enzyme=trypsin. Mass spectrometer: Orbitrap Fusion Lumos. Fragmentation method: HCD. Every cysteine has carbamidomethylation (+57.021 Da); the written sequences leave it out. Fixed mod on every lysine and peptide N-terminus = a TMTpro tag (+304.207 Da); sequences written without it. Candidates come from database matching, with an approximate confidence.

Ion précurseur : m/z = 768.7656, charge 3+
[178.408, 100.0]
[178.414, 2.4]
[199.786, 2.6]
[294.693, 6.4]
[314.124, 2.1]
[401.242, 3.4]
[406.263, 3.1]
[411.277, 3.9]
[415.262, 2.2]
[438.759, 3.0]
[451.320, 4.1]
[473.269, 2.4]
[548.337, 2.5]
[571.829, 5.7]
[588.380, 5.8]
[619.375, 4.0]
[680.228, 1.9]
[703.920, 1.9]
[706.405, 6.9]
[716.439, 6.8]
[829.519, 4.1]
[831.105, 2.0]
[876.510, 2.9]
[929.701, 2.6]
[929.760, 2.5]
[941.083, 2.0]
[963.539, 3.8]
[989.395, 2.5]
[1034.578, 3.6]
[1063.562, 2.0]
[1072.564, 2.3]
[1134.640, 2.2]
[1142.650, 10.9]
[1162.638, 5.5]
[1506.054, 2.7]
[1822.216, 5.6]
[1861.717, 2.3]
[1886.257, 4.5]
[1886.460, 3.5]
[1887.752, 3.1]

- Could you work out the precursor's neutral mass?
  Result 2303.275 Da; calc: (m/z − 1.00728) × 3.

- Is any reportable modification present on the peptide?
  No modification to report.

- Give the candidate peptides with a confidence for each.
  TAAASLGSAQPTDLGAHK
Certainty: near certain
Could also be: none close

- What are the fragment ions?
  [(451.32, "y1+"), (588.38, "y2+"), (294.69, "y2++"), (716.44, "y4+"), (829.52, "y5+"), (415.26, "y5++"), (1142.65, "y8+"), (571.83, "y8++"), (406.26, "b1+"), (548.34, "b3+"), (619.38, "b4+"), (706.41, "b5+"), (876.51, "b7+"), (963.54, "b8+"), (1034.58, "b9+"), (1162.64, "b10+"), (1134.64, "a10+")]

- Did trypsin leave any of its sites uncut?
  Zero missed sites.

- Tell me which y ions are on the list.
  y1, y2, y4, y5 and y8.